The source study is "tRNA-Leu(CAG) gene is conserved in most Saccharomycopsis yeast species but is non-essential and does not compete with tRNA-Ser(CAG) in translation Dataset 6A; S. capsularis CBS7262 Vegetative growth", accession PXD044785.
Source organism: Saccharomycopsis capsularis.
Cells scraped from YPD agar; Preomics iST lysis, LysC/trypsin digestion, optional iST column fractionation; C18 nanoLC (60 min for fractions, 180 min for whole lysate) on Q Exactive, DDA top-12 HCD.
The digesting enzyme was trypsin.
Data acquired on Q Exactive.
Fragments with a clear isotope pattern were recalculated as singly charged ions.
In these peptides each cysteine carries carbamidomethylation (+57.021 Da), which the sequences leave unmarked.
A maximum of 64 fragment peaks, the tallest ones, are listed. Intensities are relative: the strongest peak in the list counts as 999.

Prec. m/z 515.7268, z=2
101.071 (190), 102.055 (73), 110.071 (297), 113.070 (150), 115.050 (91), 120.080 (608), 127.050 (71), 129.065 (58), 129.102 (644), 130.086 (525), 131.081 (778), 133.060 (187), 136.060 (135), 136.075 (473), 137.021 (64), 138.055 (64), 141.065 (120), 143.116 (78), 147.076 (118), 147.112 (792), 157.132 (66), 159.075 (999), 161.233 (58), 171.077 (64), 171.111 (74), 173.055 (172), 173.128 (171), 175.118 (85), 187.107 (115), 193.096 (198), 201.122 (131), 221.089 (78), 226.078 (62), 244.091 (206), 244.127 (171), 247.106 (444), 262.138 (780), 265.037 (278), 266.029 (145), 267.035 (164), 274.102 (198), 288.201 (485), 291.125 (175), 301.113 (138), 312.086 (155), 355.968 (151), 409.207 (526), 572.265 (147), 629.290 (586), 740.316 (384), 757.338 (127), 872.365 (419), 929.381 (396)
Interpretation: TGDQGYFDK
Certainty: 99%
Precursor mass error: -1.3 ppm | Bonds covered: 8 of 8 | Order taken from the database: none
Labelled peaks: 101.071 (immonium Q), 120.080 (immonium F), 129.102 (y1-H2O), 130.086 (y1-NH3), 131.081 (a2), 136.075 (immonium Y), 141.065 (b2-H2O), 147.112 (y1), 159.075 (b2), 173.055 (internal GD), 193.096 (internal GY-CO), 221.089 (internal GY), 244.091 (internal DQ), 244.127 (y2-H2O), 262.138 (y2), 274.102 (b3), 301.113 (internal GDQ), 409.207 (y3), 572.265 (y4), 629.290 (y5), 740.316 (y6-NH3), 757.338 (y6), 872.365 (y7), 929.381 (y8)